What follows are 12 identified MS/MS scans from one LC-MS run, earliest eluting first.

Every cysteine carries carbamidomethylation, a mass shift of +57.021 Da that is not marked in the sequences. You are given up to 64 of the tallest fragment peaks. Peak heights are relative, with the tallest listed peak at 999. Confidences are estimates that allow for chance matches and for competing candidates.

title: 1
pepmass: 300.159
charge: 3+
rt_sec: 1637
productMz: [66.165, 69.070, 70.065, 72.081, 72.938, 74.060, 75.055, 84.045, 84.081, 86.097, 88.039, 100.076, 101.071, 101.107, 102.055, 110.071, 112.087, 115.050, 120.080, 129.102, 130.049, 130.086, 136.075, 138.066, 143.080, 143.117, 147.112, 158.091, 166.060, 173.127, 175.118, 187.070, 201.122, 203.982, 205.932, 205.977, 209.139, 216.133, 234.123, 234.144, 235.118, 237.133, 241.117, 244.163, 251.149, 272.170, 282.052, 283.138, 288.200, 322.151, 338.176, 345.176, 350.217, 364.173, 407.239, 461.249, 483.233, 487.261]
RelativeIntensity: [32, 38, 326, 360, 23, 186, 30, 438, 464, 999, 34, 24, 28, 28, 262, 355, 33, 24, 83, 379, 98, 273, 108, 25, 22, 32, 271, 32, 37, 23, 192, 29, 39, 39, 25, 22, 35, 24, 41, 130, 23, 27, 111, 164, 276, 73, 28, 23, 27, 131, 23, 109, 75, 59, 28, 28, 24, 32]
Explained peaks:
147.112	y_1
74.060	y_1^2
234.144	y_2
251.149	b_2
350.217	b_3
407.239	b_4
129.102	y_1-H2O
130.086	y_1-NH3
216.133	y_2-H2O
345.176	y_3-H2O
187.070	int. GE
209.139	int. HV-CO
237.133	int. HV
72.081	V immonium
84.045	E-H2O immonium
84.081	K-NH3 immonium
86.097	L/I immonium
101.107	K immonium
102.055	E immonium
110.071	H immonium
Interpretation: LHVGEESK
Assignment confidence: probable, 95%
Also possible: none
PTMs: none
Monoisotopic mass: 897.4556 Da
Matched intensity: 69%
Precursor neutral mass: 897.455 Da
Residues whose order the peaks leave open: L1-H2

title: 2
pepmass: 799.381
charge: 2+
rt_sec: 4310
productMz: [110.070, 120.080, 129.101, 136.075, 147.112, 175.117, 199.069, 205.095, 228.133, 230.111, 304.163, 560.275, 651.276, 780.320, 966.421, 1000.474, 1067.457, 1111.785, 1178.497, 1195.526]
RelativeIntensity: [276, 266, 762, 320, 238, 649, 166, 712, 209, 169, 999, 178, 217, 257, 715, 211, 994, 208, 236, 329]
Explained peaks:
147.112	y_1
651.276	y_5
780.320	y_6
966.421	y_8
1067.457	y_9
1195.526	y_10
205.095	b_2
304.163	b_3
129.101	y_1-H2O
1178.497	y_10-NH3
228.133	int. VQ
230.111	int. QT
120.080	F immonium
Interpretation: FGVVQTSVEECSQK
Assignment confidence: secure, 99%
Also possible: none
PTMs: only the fixed ones
Monoisotopic mass: 1596.7454 Da
Matched intensity: 75%
Precursor neutral mass: 1596.747 Da
Residues whose order the peaks leave open: F1-G2, S7-V8, E10-Q13

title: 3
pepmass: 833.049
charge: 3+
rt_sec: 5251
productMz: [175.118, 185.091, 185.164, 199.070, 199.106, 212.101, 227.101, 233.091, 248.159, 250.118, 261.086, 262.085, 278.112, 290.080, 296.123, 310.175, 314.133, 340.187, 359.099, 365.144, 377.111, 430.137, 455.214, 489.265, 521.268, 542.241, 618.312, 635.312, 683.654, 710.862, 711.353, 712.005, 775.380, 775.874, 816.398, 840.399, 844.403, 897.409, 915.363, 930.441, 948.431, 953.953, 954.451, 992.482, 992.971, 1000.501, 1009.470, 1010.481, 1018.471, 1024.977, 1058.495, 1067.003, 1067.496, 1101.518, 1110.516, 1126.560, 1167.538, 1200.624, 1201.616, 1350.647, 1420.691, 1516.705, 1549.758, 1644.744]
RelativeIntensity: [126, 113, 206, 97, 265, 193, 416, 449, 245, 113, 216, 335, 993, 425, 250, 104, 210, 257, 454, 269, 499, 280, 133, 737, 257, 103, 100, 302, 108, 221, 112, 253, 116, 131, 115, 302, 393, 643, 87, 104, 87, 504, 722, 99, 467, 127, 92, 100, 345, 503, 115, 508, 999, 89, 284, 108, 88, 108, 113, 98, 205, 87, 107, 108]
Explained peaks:
248.159	y_2
489.265	y_5
618.312	y_6
844.403	y_8
1000.501	y_9
1200.624	y_11
1420.691	y_13
710.862	y_13^2
1549.758	y_14
775.380	y_14^2
897.409	y_16^2
953.953	y_17^2
1018.471	y_18^2
1067.003	y_19^2
1110.516	y_20^2
1167.538	y_21^2
278.112	b_2
365.144	b_3
1009.470	y_18-H2O^2
1058.495	y_19-NH3^2
1101.518	y_20-H2O^2
261.086	b_2-NH3
250.118	a_2
296.123	int. SPE-H2O
314.133	int. SPE
340.187	int. PEL
455.214	int. PELD
954.451	y_17^2 isotope
1067.496	y_19^2 isotope
Interpretation: YNSPELDEEGYSIRPEEPGSTK
Assignment confidence: secure, 99%
Also possible: none
PTMs: none
Monoisotopic mass: 2496.1292 Da
Matched intensity: 55%
Precursor neutral mass: 2496.125 Da
Residues whose order the peaks leave open: D7-E8, G10-Y11, S12-I13, P15-E16, P18-S20, T21-K22

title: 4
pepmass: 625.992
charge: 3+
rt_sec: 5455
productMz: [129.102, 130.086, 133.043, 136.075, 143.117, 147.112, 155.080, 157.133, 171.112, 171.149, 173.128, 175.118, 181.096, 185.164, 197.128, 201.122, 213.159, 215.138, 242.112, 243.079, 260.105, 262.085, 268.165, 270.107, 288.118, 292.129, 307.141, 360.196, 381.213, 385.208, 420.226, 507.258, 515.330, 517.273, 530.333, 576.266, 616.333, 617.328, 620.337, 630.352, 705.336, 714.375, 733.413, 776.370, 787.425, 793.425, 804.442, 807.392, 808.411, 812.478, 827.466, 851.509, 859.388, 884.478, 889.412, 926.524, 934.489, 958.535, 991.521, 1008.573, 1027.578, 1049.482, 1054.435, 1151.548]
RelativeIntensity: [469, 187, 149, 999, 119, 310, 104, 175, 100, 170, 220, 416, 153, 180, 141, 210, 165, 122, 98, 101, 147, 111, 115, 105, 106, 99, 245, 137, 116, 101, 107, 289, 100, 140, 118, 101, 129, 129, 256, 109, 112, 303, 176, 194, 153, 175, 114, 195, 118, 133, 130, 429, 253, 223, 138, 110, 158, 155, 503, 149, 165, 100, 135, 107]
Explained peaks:
147.112	y_1
530.333	y_5
787.425	y_7
213.159	b_2
360.196	b_3
129.102	y_1-H2O
130.086	y_1-NH3
385.208	y_7-H2O^2
185.164	a_2
Interpretation: VLM[Oxidation]PSLSPTM[Oxidation]EQGNIVK
Assignment confidence: probable, 90%
Also possible: none
PTMs: oxidation on M3 and oxidation on M10
Monoisotopic mass: 1874.9482 Da
Matched intensity: 15%
Precursor neutral mass: 1874.954 Da
Residues whose order the peaks leave open: V1-L2, P4-M10, E11-Q12, G13-V16
Likely also present: VCGSNLLSICK (2+, m/z 625.82): b_2 260.105, y_2 307.141, y_3 420.226, y_4 507.258, y_5 620.337, y_9 991.521, y_10 1151.548

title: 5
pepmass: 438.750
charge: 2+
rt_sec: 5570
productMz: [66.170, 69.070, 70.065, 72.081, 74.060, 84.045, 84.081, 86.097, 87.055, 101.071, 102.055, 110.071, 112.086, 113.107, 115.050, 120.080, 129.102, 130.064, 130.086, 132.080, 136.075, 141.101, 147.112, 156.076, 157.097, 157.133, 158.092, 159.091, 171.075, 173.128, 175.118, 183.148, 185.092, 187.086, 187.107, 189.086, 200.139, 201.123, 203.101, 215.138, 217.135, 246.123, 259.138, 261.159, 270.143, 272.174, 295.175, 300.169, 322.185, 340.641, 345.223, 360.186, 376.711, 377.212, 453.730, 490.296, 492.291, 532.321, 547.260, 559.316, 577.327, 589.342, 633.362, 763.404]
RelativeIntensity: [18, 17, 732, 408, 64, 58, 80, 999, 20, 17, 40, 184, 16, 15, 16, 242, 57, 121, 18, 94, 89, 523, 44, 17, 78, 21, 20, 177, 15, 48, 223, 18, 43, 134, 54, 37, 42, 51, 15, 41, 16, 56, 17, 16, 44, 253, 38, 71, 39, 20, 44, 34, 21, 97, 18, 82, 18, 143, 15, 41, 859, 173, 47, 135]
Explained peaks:
175.118	y_1
377.212	y_3
490.296	y_4
577.327	y_5
763.404	y_6
300.169	b_2
158.092	y_1-NH3
259.138	y_2-NH3
360.186	y_3-NH3
559.316	y_5-H2O
272.174	a_2
173.128	int. SL-CO
185.092	int. TT-H2O
201.123	int. SL
203.101	int. TT
215.138	int. LT
74.060	T immonium
86.097	L/I immonium
112.086	R-NH3 immonium
159.091	W immonium
Interpretation: LWSLTTR
Assignment confidence: secure, 99%
Also possible: none
PTMs: none
Monoisotopic mass: 875.4865 Da
Matched intensity: 46%
Precursor neutral mass: 875.485 Da
Residues whose order the peaks leave open: none

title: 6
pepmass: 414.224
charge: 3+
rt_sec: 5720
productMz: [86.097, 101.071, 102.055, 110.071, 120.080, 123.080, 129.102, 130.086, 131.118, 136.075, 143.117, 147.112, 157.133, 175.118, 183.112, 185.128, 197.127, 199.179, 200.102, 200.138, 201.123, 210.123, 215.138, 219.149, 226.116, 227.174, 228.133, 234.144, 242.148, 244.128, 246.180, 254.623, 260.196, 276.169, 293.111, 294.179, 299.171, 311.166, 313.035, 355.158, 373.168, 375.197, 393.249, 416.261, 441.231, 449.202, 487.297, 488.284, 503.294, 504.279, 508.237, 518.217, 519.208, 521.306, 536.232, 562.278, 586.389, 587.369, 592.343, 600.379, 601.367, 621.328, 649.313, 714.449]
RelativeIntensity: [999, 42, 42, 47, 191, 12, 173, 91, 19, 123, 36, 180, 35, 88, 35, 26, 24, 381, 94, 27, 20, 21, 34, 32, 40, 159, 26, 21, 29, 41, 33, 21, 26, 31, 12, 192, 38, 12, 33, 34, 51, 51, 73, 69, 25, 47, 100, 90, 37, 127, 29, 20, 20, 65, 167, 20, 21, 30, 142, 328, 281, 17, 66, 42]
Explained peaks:
147.112	y_1
294.179	y_2
393.249	y_3
197.127	y_3^2
521.306	y_4
592.343	y_5
244.128	b_2
373.168	b_3
536.232	b_4
649.313	b_5
129.102	y_1-H2O
130.086	y_1-NH3
276.169	y_2-H2O
503.294	y_4-H2O
504.279	y_4-NH3
226.116	b_2-H2O
355.158	b_3-H2O
518.217	b_4-H2O
519.208	b_4-NH3
508.237	a_4
157.133	int. LA-CO
185.128	int. LA
200.102	int. AQ
200.138	int. QV-CO
228.133	int. QV
293.111	int. EY
299.171	int. AQV
86.097	L/I immonium
101.071	Q immonium
102.055	E immonium
120.080	F immonium
136.075	Y immonium
Interpretation: DKEYLAQVFK
Assignment confidence: secure, 99%
Also possible: none
PTMs: none
Monoisotopic mass: 1239.6499 Da
Matched intensity: 60%
Precursor neutral mass: 1239.650 Da
Residues whose order the peaks leave open: D1-K2

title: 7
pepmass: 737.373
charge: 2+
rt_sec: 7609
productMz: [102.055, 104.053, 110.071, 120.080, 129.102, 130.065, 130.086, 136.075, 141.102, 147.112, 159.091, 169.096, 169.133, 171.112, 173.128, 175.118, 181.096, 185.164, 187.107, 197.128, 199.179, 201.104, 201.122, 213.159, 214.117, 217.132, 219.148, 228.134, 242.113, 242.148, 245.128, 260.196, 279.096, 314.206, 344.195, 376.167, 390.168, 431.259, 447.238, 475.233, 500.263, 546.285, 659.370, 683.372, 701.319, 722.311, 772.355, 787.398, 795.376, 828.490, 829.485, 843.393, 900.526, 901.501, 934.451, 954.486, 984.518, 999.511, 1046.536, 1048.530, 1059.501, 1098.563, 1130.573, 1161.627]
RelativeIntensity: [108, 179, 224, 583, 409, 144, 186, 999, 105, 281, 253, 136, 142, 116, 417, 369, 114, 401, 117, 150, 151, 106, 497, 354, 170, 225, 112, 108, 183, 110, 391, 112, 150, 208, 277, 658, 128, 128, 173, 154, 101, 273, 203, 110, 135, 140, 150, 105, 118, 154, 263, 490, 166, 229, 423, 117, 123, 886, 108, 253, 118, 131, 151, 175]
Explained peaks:
147.112	y_1
260.196	y_2
999.511	y_8
500.263	y_8^2
376.167	b_3
475.233	b_4
129.102	y_1-H2O
130.086	y_1-NH3
201.104	a_2
447.238	a_4
344.195	int. PFV
104.053	M immonium
120.080	F immonium
136.075	Y immonium
Interpretation: MPFVPTNYYTLK
Assignment confidence: probable, 90%
Also possible: none
PTMs: none
Monoisotopic mass: 1472.7374 Da
Matched intensity: 34%
Precursor neutral mass: 1472.731 Da
Residues whose order the peaks leave open: M1-F3, P5-T10

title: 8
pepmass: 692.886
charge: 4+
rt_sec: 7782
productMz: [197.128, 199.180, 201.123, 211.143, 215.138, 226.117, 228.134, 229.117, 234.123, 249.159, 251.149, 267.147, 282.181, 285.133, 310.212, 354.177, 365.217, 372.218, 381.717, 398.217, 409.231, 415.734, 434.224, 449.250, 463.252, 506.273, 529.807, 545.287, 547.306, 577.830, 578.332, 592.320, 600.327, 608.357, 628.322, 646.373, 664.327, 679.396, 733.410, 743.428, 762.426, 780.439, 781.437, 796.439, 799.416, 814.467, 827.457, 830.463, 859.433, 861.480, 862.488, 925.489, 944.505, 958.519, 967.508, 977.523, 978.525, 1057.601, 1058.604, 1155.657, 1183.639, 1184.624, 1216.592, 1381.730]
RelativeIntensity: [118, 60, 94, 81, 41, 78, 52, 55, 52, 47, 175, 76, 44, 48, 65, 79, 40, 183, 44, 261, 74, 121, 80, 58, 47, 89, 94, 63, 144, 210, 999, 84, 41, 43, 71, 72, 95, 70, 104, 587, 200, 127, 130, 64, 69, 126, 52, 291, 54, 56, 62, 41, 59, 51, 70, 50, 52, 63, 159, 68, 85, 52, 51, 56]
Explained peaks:
409.231	y_3
733.410	y_7
830.463	y_8
415.734	y_8^2
958.519	y_9
1183.639	y_11
592.320	y_11^2
1381.730	y_13
796.439	y_15^2
799.416	b_8
967.508	b_10
199.180	a_2
Interpretation: LLEGSLGEPAPLPLPTPQQPPAGVPHR
Assignment confidence: probable, 90%
Also possible: none
PTMs: none
Monoisotopic mass: 2767.5021 Da
Matched intensity: 16%
Precursor neutral mass: 2767.515 Da
Residues whose order the peaks leave open: L1-E8, P9-A10, P11-L12, P13-L14, P15-T16, P17-Q18, P21-V24, P25-R27

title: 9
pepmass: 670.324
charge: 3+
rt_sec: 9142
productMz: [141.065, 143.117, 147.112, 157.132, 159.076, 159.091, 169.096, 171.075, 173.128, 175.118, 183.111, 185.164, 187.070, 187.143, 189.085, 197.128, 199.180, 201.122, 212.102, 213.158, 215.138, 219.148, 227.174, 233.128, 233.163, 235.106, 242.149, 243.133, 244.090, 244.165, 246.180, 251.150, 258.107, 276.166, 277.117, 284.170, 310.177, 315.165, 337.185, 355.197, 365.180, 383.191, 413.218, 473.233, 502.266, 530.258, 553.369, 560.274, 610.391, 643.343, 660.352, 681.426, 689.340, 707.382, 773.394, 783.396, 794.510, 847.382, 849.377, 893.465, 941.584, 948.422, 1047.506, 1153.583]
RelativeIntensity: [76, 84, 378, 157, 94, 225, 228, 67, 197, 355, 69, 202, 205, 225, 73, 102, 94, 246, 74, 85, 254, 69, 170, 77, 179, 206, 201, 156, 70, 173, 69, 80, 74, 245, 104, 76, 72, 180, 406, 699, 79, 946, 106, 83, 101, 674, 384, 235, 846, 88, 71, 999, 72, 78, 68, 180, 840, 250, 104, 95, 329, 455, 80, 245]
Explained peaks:
147.112	y_1
310.177	y_2
473.233	y_3
560.274	y_4
847.382	y_7
948.422	y_8
1047.506	y_9
242.149	b_2
849.377	b_7
Interpretation: LQEAMFELVTSEASYYK
Assignment confidence: probable, 90%
Also possible: none
PTMs: none
Monoisotopic mass: 2007.9499 Da
Matched intensity: 13%
Precursor neutral mass: 2007.950 Da
Residues whose order the peaks leave open: L1-Q2, E3-E7, S11-A13

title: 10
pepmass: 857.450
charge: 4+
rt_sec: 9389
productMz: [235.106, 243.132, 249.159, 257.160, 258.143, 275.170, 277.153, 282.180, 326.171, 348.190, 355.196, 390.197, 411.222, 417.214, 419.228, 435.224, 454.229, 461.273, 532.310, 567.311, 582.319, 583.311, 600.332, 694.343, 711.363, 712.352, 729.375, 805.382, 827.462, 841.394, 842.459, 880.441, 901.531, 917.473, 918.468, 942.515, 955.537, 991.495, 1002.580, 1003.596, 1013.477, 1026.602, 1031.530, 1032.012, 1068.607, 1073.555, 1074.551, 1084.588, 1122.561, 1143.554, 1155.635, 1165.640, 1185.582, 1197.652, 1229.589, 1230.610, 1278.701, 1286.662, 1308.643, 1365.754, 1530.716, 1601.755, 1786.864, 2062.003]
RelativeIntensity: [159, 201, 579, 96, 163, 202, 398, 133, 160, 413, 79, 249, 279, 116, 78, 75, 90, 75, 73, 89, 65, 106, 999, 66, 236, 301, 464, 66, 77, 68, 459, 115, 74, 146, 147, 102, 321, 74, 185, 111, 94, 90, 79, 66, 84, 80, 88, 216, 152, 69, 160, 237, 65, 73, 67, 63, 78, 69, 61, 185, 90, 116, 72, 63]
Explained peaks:
275.170	y_2
390.197	y_3
600.332	y_5
729.375	y_6
842.459	y_7
955.537	y_8
1084.588	y_9
1365.754	y_12
277.153	b_2
348.190	b_3
461.273	b_4
532.310	b_5
2062.003	b_19
257.160	y_2-H2O
258.143	y_2-NH3
582.319	y_5-H2O
583.311	y_5-NH3
711.363	y_6-H2O
712.352	y_6-NH3
1031.530	b_10-H2O
249.159	a_2
243.132	int. LE
282.180	int. PAL
326.171	int. VEP
355.196	int. PEK
411.222	int. EPAL
454.229	int. PIDQ
Interpretation: YIAIASTTVETAEPEKEVEPALELLEPIDQK
Assignment confidence: probable, 90%
Also possible: none
PTMs: none
Monoisotopic mass: 3425.7705 Da
Matched intensity: 65%
Precursor neutral mass: 3425.771 Da
Residues whose order the peaks leave open: Y1-I2, S6-E19, P20-L22, P27-I28, Q30-K31

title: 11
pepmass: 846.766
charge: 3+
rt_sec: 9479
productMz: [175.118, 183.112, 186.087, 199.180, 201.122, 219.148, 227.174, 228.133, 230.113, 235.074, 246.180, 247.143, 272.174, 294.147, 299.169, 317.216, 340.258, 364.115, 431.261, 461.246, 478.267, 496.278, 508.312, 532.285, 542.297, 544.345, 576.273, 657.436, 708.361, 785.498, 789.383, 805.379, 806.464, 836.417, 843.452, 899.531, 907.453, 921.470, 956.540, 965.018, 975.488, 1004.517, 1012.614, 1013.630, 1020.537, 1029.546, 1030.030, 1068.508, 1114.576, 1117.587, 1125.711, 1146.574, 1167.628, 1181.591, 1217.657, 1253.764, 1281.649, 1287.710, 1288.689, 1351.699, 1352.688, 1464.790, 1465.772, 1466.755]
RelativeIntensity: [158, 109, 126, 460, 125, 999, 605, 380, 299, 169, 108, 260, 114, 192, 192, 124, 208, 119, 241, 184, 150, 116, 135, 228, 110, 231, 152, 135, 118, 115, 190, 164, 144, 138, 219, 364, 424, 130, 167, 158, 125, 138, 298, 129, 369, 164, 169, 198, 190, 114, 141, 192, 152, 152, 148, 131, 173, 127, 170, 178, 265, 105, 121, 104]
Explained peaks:
246.180	y_2
317.216	y_3
431.261	y_4
544.345	y_5
657.436	y_6
785.498	y_7
899.531	y_8
1012.614	y_9
1125.711	y_10
1253.764	y_11
965.018	y_17^2
1029.546	y_18^2
1146.574	y_20^2
247.143	b_2
1020.537	y_18-H2O^2
1114.576	y_20-CH4SO^2
219.148	a_2
299.169	int. LNA
364.115	int. SM[Oxidation]E
Interpretation: FVSM[Oxidation]ETDSDEKQLLNQILNAVK
Assignment confidence: secure, 99%
Also possible: none
PTMs: oxidation on M4
Monoisotopic mass: 2537.2683 Da
Matched intensity: 35%
Precursor neutral mass: 2537.276 Da
Residues whose order the peaks leave open: F1-V2, S3-M4, T6-K11, V21-K22
Likely also present: ILLANFLAQTEALM[Oxidation]K (2+, m/z 846.47): b_2 227.174, y_2 294.147, b_3 340.258, y_4 478.267, y_6 708.361, y_7 836.417, y_8 907.453, y_11 1281.649, y_12 1352.688, y_13 1465.772

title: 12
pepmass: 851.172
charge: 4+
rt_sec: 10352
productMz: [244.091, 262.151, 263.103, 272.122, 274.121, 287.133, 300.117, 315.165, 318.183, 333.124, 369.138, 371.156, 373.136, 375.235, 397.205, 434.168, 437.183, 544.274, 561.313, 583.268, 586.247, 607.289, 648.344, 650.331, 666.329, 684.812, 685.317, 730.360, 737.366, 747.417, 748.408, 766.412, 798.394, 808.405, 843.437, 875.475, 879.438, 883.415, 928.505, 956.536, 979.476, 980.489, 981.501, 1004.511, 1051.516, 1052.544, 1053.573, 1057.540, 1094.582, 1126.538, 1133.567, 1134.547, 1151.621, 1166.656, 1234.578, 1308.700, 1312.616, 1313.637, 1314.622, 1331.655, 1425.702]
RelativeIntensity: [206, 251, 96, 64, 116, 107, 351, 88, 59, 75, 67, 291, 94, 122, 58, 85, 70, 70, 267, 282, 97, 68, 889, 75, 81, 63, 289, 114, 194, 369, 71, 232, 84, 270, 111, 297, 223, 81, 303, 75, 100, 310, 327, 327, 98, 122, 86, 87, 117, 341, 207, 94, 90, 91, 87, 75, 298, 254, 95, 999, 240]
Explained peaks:
262.151	y_2
375.235	y_3
561.313	y_4
648.344	y_5
747.417	y_6
875.475	y_7
1004.511	y_8
1133.567	y_9
1331.655	y_11
666.329	y_11^2
244.091	b_3
373.136	b_4
583.268	b_6
979.476	b_10
1126.538	b_11
1312.616	b_12
1425.702	b_13
1313.637	y_11-H2O
1314.622	y_11-NH3
980.489	y_17-NH3^2
287.133	int. TGQ
315.165	int. QVS
318.183	int. GLF
333.124	int. GQM[Oxidation]
397.205	int. LPEG
434.168	int. TGQM[Oxidation]
544.274	int. PEGLF
Interpretation: GGEEPLPEGLFWLLVTGQM[Oxidation]PTEEQVSWLSR
Assignment confidence: secure, 99%
Also possible: none
PTMs: oxidation on M19
Monoisotopic mass: 3400.6649 Da
Matched intensity: 58%
Precursor neutral mass: 3400.659 Da
Residues whose order the peaks leave open: G1-E3, P5-L6, P7-L10, L14-M19, P20-T21, S29-R30

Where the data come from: The biological source of the sample is Mus musculus. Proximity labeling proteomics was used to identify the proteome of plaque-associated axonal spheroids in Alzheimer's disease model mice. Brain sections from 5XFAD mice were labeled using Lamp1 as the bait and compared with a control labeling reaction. Experimental condition: treatment: proximity labeling with Lamp1 bait. The digestion used trypsin. MS instrument: Q Exactive | fragmentation: HCD.